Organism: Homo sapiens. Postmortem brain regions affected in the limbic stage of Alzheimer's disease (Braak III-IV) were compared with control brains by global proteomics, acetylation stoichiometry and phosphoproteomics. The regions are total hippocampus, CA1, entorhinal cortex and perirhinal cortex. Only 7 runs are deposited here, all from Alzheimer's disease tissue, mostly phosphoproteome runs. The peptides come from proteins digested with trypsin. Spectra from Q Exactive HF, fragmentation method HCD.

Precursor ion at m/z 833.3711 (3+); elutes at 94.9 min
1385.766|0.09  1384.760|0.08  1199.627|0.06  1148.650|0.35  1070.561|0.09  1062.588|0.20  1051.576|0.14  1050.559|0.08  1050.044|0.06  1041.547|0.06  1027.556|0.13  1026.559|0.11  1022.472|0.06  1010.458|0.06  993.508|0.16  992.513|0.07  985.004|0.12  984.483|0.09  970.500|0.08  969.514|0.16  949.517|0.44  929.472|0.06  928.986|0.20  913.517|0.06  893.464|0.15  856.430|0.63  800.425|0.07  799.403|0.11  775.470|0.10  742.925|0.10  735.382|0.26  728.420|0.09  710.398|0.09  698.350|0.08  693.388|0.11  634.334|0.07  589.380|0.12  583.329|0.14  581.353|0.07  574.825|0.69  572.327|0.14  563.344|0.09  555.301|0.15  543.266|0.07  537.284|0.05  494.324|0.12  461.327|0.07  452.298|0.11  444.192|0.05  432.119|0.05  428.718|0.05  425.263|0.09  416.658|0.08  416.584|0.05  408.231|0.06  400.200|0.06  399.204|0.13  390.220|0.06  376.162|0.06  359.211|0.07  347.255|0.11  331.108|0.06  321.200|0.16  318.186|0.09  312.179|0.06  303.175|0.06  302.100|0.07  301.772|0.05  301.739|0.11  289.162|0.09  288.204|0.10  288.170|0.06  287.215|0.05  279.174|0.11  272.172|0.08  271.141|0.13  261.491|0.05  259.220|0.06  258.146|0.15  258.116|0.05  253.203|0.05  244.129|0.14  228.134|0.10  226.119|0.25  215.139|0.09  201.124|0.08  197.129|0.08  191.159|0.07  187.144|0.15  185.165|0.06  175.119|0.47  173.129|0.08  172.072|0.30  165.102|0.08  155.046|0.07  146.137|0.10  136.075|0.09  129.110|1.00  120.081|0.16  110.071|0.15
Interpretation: VGSIDNDFC[Carbamidomethyl]GTDM[Oxidation]TIGTDSALHR (90%)
Formula: C101H160N30O40S2
Calculated monoisotopic mass: 2497.0850 Da
Precursor error: +2.6 ppm
Explained intensity: 21%
Cleavages seen: 9 of 22
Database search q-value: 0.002
Cleavage: one end was not made by the enzyme
Assigned peaks: 856.43 = y8, 175.12 = y1, 226.12 = b3-H2O, 969.51 = y9, 120.08 = imm. F, 110.07 = imm. H, 258.15 = int. GSI, 244.13 = b3, 583.33 = y5, 799.40 = y7, 1070.56 = y10, 425.26 = y3, 312.18 = y2, 408.23 = y3-NH3, 428.72 = y8++